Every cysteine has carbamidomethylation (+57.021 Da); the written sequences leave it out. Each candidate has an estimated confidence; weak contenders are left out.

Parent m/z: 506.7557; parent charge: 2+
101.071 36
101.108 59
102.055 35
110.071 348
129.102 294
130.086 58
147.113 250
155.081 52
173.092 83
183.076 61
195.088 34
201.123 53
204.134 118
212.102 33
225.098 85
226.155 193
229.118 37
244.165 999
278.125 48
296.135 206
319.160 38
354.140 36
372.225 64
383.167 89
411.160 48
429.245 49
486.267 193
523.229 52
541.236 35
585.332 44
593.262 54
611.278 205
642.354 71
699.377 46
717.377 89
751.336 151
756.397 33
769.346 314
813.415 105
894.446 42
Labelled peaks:
immonium K 101.108
immonium H 110.071
y1-H2O+ 129.102
y1-NH3+ 130.086
y1+ 147.113
int. GH 195.088
int. LD-CO 201.123
int. HS 225.098
y2-H2O+ 226.155
int. LD 229.118
y2+ 244.165
b3-H2O+ 278.125
b3+ 296.135
b4+ 383.167
b6-H2O+ 523.229
b6+ 541.236
y7+ 717.377
b8-H2O+ 751.336
b8+ 769.346
Possible sequences: {"TGHSGTLDPK": "99%"}
Modifications: none; Elemental formula: C42H69N13O16; Calculated mass: 1011.4985 Da; Intensity explained: 70%; Bond coverage: 5 of 9; Organism: Homo sapiens; Order not shown by the fragments: T1-H3, G5-T6, L7-D8

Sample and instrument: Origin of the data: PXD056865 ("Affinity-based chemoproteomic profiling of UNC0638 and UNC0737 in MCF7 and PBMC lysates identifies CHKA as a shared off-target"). The analysed material came from Homo sapiens. The sample: strain: peripheral blood mononuclear cells; material: whole cell lysate; extract: affinity pull-down on immobilised UNC0965 (biotinylated UNC0638). The digestion used trypsin. Instrument for these spectra: Q Exactive. Peaks come from MaxQuant's processed lists, in which most multiply charged fragments are given as 1+.